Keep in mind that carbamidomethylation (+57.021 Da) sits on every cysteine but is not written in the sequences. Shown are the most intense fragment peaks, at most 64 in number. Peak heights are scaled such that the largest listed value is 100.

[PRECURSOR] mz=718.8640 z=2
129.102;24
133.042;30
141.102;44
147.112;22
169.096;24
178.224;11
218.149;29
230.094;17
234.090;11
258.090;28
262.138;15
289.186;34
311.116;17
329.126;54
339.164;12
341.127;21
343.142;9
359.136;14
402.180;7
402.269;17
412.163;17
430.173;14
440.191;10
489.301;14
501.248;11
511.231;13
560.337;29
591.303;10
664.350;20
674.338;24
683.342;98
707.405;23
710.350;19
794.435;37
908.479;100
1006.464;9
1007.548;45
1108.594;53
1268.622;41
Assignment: APCTVNSFASLAAK (prob. 99%)
Modifications: only the fixed ones; Precursor mass error: +0.3 ppm; Matched intensity: 88%; Cleavages seen: 13 of 13; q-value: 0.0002; Source protein: Peptidyl-prolyl cis-trans isomerase (MSMEG_2974, A0QWK5); Position in protein: 141-154
What each peak is: y1 (147.11), y2 (218.15), y3 (289.19), y4 (402.27), y5 (489.30), y6 (560.34), y7 (707.41), y8 (794.44), y9 (908.48), y10 (1007.55), y11 (1108.59), y12 (1268.62), y13^2+ (683.34), b2 (169.10), b3 (329.13), b4 (430.17), y1-H2O (129.10), y13-H2O^2+ (674.34), b3-H2O (311.12), b4-H2O (412.16), b5-H2O (511.23), a2 (141.10), a4 (402.18), precursor-NH3^2+ (710.35), internal-PC-CO (230.09), internal-PC (258.09), internal-PCT-H2O (341.13), internal-PCT (359.14), C(cam) immonium (133.04)

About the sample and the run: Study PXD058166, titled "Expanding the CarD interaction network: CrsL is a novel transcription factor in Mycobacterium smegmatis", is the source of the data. Sampled organism(s): Mycolicibacterium smegmatis. Sample conditions: material: cells; genotype: wild type (untagged); time: stationary phase (24 h); medium: Middlebrook 7H9 with 0.2% glycerol and 0.05% Tween 80; extract: anti-FLAG immunoprecipitation eluate. Protein cleavage by trypsin. These are HCD spectra acquired on Orbitrap Fusion Lumos.